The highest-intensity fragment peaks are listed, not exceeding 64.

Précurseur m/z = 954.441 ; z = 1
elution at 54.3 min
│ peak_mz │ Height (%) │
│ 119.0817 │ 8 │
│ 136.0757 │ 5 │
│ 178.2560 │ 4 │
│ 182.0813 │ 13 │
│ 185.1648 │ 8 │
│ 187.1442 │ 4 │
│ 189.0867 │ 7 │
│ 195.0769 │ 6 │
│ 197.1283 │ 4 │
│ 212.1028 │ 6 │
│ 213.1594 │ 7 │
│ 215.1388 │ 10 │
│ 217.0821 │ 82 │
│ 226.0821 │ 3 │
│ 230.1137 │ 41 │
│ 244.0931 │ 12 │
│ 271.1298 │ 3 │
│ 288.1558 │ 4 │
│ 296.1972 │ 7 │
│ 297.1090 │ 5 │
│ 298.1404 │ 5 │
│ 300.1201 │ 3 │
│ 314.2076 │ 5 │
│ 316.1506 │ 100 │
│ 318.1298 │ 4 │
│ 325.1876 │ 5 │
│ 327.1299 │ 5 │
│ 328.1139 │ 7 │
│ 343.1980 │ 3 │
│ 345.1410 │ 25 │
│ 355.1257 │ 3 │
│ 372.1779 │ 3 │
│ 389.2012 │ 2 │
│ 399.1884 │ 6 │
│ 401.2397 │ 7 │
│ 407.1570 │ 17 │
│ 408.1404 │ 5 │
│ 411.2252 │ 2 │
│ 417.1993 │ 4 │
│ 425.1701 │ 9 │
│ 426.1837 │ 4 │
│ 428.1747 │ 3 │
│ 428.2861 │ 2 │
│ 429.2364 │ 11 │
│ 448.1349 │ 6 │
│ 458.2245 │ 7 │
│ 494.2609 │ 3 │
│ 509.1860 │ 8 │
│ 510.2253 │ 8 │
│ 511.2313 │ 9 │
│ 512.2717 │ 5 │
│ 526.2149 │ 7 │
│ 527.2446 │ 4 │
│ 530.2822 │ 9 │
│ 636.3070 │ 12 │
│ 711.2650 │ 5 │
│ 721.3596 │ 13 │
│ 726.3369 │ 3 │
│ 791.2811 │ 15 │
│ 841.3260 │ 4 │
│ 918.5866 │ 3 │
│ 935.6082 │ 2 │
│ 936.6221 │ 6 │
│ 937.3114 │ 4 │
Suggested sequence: SEVITQDY [near certain, 99%]
Molecular formula: C41H63N9O17; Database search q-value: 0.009; Protein match: Nuclear receptor corepressor 2 (NCOR2, Q9Y618); Residues: 2137-2144; Protein's organism: Homo sapiens; Precursor neutral mass: 953.434 Da
Peaks accounted for: 136.0757 imm(Y); 182.0813 y1; 185.1648 int(VI-CO); 187.1442 int(IT-CO); 189.0867 a2; 197.1283 int(IT-H2O); 212.1028 int(TQ-H2O); 213.1594 int(VI); 215.1388 int(IT); 217.0821 b2; 230.1137 int(TQ); 244.0931 int(QD); 288.1558 a3; 296.1972 int(VIT-H2O); 297.1090 y2; 314.2076 int(VIT); 316.1506 b3; 325.1876 int(ITQ-H2O); 327.1299 int(TQD-H2O); 343.1980 int(ITQ); 345.1410 int(TQD); 401.2397 a4; 407.1570 y3-H2O; 411.2252 b4-H2O; 425.1701 y3; 429.2364 b4; 458.2245 int(ITQD); 509.1860 y4-NH3; 512.2717 b5-H2O; 526.2149 y4; 530.2822 b5

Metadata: The sample analysed here came from Homo sapiens. The study profiles HLA class I and class II (HLA-DR) ligandomes of primary acute myeloid leukemia tumor samples and two AML cell lines to look for endogenous neoantigens from recurrent shared mutations such as NPM1. Thirteen patient PBMC samples were each measured three times with complementary acquisition methods on an Orbitrap Elite, and the cell lines were measured on a Fusion Lumos. Recorded for this sample: clinical group: acute myeloid leukemia; extract: HLA-bound peptides (immunoprecipitation). The peptides were not produced by a protease digestion step. The method of fragmentation was HCD.